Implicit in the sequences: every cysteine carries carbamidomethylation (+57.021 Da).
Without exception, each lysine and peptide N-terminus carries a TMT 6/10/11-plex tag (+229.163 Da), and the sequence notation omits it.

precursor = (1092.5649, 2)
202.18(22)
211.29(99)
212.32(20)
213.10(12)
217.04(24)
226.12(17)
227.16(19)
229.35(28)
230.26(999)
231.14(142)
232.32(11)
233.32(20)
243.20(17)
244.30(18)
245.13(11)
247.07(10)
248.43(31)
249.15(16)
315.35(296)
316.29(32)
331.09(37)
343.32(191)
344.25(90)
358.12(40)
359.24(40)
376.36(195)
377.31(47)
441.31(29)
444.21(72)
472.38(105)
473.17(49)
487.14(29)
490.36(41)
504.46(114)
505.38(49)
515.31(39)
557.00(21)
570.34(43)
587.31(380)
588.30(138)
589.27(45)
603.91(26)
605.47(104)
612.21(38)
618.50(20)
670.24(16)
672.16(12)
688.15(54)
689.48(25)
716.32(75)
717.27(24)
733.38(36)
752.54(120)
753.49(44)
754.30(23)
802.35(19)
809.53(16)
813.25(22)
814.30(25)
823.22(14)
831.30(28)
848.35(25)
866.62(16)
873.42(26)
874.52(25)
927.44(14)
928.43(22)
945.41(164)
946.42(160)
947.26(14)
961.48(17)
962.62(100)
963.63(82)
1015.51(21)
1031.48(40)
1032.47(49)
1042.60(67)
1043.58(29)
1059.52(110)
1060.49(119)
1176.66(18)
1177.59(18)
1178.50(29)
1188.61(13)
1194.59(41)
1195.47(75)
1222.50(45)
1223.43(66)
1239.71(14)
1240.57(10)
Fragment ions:
315.35: a(1)
343.32: b(1)
376.36: y(1)
377.31: y(1) isotope
472.38: b(2)
504.46: y(2)
505.38: y(2) isotope
587.31: b(3)
588.30: b(3) isotope
605.47: y(3)
716.32: b(4)
717.27: b(4) isotope
752.54: y(4)
753.49: y(4) isotope
928.43: b(6)-NH3
945.41: b(6)
962.62: y(6)
1042.60: b(7)-NH3
1043.58: b(7)-NH3 isotope
1059.52: b(7)
1194.59: a(8)
1222.50: b(8)
Ranking:
* IEDENDNYPIFTQK, probability 0.99
Modifications: only the fixed ones | Elemental formula: C92[13C]8H152N20[15N]2O32 | Error: +0.0 ppm | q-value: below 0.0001 | Protein match: Desmocollin-2 (Dsc2, P55292) | Residues: 233-246 | Species: Mus musculus

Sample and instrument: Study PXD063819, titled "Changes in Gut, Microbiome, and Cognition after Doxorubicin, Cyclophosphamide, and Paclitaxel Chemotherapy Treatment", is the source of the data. The biological source of the sample is Mus musculus. The protease here was trypsin. Instrument | Orbitrap Eclipse. Fragments were measured at unit resolution, so match them within 0.5 m/z.